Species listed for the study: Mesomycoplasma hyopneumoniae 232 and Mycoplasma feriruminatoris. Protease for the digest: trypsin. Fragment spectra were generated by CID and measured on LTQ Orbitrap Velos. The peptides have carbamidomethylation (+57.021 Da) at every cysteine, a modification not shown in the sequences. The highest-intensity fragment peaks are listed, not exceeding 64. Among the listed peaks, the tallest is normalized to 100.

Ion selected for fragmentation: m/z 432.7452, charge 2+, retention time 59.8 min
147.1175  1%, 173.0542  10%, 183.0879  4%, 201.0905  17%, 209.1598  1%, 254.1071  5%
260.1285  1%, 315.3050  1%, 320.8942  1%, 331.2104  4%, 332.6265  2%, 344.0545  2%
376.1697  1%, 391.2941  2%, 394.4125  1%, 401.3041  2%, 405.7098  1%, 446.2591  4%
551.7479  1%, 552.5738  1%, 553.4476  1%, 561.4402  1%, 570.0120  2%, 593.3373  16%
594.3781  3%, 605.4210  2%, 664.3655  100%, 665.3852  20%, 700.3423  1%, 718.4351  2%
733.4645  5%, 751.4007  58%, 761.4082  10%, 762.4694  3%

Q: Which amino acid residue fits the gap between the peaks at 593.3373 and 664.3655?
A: They sit 71.0282 apart, and that matches alanine (A) (residue mass 71.0371).

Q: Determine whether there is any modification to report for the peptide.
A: Negative.

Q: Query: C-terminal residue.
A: Residue: lysine (K).

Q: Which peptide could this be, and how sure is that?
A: ISAFDAIK
Est. probability: 99%

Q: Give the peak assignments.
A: 147.12 -> y_1; 446.26 -> y_4; 593.34 -> y_5; 664.37 -> y_6; 700.34 -> b_7-H2O; 751.40 -> y_7

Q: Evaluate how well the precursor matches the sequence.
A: Taking 432.7449 as the calculated m/z, the error equals +0.7 ppm.

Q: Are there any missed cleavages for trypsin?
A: Zero.